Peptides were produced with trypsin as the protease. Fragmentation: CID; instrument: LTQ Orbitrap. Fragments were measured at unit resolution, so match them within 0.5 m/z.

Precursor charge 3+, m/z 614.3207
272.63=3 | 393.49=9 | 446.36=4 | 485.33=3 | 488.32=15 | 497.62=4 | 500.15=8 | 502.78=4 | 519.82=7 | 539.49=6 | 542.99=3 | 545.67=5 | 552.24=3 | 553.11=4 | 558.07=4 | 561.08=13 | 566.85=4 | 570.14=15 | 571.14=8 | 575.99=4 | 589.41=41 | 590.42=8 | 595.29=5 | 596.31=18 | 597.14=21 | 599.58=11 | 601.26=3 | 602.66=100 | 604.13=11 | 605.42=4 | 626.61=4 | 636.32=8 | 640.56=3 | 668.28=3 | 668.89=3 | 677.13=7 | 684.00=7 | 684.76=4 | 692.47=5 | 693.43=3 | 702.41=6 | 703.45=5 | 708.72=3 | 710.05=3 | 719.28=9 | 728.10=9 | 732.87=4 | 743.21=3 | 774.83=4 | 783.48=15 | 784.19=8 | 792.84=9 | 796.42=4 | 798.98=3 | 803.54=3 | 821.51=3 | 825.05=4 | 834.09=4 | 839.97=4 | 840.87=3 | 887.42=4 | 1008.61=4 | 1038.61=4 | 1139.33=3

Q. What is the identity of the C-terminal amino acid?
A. That is arginine (R).

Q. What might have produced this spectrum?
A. SGIEALSHENTLTELAR
Conf.: 99%
Other possibilities: nothing close

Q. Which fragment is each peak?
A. 589.41 -> y5 | 570.14 -> b11²⁺ | 783.48 -> y14-H2O²⁺ | 488.32 -> y4 | 792.84 -> y14²⁺ | 728.10 -> y13²⁺ | 719.28 -> y13-H2O²⁺ or y13-NH3²⁺ | 636.32 -> y11²⁺ | 590.42 -> y5 isotope | 519.82 -> b10²⁺ | 702.41 -> y6 | 692.47 -> y12²⁺ | 1038.61 -> b10 | 834.09 -> b16²⁺ | 803.54 -> y7

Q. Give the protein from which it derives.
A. Retrotransposon hot spot (RHS) protein, putative (3B10.140, D7SGA3), residues 628 to 644; number of other genes with the same peptide: 2.

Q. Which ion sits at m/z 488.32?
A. The identity of the m/z 488.32 peak is y4: the last 4 residues (ELAR), charge 1+.